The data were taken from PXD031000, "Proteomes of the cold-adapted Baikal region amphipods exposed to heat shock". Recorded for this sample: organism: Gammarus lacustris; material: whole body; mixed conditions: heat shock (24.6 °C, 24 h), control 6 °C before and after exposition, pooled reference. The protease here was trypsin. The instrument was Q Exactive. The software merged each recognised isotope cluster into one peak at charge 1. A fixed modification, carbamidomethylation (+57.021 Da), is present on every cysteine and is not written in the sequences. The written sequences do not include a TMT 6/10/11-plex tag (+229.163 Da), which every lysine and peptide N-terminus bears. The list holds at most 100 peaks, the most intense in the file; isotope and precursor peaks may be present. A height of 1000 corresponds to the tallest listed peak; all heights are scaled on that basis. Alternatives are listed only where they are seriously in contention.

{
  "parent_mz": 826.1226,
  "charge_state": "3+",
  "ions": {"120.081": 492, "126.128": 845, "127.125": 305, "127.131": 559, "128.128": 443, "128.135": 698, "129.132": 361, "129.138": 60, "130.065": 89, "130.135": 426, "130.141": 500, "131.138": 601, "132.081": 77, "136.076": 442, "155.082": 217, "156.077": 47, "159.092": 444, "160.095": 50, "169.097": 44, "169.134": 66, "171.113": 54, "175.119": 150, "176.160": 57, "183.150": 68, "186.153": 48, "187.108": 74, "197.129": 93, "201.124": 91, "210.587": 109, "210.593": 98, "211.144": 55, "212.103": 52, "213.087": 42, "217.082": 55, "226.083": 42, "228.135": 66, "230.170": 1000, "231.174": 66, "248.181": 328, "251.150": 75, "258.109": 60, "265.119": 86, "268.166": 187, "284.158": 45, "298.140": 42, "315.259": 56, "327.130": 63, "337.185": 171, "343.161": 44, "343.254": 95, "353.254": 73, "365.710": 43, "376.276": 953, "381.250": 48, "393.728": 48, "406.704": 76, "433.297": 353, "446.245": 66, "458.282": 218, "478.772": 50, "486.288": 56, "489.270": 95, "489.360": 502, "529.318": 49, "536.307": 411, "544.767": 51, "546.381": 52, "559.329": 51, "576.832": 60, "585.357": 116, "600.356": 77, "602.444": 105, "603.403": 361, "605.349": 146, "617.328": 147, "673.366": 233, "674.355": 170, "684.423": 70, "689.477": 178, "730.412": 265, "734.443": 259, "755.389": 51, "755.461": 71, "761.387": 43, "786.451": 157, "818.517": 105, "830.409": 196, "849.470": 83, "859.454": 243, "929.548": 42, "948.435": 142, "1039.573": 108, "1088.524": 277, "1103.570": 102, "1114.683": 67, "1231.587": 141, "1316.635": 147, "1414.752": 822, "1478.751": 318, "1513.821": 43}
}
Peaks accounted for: 376.276 y1; 536.307 y2; 673.366 y3; 337.185 y3²⁺; 786.451 y4; 393.728 y4²⁺; 478.772 b6²⁺; 1103.570 b7; 1478.751 b10; 755.389 b4-NH3; 1039.573 b7-CH4SO; 1414.752 b10-CH4SO; 1513.821 b11-CH4SO; 120.081 imm(F); 230.170 whole tag; 126.128 reporter ion; 127.125 reporter ion; 127.131 reporter ion; 128.128 reporter ion; 128.135 reporter ion; 129.132 reporter ion; 129.138 reporter ion; 130.135 reporter ion; 130.141 reporter ion; 131.138 reporter ion; 231.174 whole tag 13C
Call: QRQ(+0.98)EALM(+15.99)LFDVLIHCK (fairly confident, 90%); else Q(+0.98)RQEALM(+15.99)LFDVLIHCK (doubtful, 5%)
Calculated mass: 2475.3384 Da
Neutral mass: 2475.346 Da